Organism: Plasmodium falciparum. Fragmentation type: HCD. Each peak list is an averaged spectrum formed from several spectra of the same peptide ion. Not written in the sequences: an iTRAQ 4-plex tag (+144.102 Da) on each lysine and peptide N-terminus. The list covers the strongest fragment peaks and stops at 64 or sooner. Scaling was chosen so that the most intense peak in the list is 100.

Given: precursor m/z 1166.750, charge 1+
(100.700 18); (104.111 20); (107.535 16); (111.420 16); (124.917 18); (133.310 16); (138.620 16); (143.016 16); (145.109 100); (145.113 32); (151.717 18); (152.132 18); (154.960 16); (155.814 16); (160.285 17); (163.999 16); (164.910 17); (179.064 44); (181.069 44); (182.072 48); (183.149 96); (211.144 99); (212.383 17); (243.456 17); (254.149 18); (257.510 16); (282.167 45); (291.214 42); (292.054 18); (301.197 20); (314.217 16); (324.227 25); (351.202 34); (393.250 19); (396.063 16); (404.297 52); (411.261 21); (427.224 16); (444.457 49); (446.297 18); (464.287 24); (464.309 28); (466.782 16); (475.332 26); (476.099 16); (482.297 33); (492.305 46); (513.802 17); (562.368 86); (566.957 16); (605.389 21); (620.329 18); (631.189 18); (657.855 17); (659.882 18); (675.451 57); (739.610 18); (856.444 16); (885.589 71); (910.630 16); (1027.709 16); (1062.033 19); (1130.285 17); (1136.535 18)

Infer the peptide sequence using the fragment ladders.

Since the precursor at m/z 1166.750 has charge 1+, its neutral mass is 1165.743 Da.

Series: y; read from: C-terminus; start: water plus a proton (19.018):
y1 291.214: +272.196 = K(+144.10)
y2 404.297: +113.083 = L/I
y3 475.332: +71.035 = A
y4 562.368: +87.036 = S
y5 675.451: +113.083 = L/I
y7 885.589: +210.138 = a gap that could be L/I + P
Gap between the last y ion and the whole peptide (MH+): 281.16 = H with the terminal +144.10

b series from the N-terminal end, starting value H+ (1.007):
b1 282.167: +281.160 = H with the terminal +144.10
b3 492.305: +210.138 = a gap that could be L/I + P
b4 605.389: +113.084 = L/I

These singly charged ions give only part of the sequence: H<210.138>LSALK. Leu and Ile weigh the same, so both are written L.

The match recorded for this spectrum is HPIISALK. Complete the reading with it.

210.138 Da is PI, whose residues add up to 210.137.
Peptide mass: 1165.743 Da (calculated).

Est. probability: 0.99
Interpreted peaks:
whole tag: 145.109
b1: 282.167
y1: 291.214
internal PII: 324.227
y2: 404.297
internal PIIS: 411.261
a3: 464.309
y3: 475.332
internal PIISA: 482.297
b3: 492.305
y4: 562.368
b4: 605.389
y5: 675.451
y7: 885.589